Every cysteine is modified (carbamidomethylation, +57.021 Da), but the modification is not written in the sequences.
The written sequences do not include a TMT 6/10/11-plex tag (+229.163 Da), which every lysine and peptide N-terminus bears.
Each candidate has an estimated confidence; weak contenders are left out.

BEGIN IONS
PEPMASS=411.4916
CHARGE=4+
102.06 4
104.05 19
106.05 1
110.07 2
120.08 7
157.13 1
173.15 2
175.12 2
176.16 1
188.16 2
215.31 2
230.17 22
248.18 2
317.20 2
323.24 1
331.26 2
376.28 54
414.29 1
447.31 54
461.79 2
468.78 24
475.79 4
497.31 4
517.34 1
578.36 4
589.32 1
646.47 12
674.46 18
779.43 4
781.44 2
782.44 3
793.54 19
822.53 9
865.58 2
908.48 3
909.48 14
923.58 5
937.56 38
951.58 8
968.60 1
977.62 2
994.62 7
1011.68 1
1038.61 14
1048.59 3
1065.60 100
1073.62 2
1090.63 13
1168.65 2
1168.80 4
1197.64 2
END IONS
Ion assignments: y1 +K 376.28 | y2 +A 447.31 | y3 +M 578.36 | b1 +S 317.20 | b2 +K 674.46 | b4 2+ +FD 468.78 | b5 +E 1065.60 | a2 646.47 | a3 793.54 | imm. E 102.06 | imm. M 104.05 | imm. F 120.08 | whole tag 230.17
Leading candidate: SKFDEMAK
Assignment confidence: tentative, 55%
Runners-up: SKFEDMAK (tentative, 45%)
More than one peptide fits the precursor and some of the fragments.

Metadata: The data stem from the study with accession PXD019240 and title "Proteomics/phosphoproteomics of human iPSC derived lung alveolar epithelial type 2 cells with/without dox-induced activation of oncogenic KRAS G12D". Origin (species): Homo sapiens. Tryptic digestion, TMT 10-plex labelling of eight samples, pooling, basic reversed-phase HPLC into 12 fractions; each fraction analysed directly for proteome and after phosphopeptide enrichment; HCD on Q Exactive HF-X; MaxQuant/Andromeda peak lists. Sample details: strain: iPSC line with NKX2-1 GFP and SFTPC tdTomato reporters; material: iPSC-derived alveolar epithelial type 2 cells; genotype: doxycycline-inducible KRAS G12D in AAVS1; extract: whole proteome; tmt mix: doxycycline vs vehicle. Protease for the digest: trypsin. Mass spectrometer: Q Exactive HF-X. Fragment m/z values are singly charged equivalents where a charge could be assigned, and as recorded otherwise.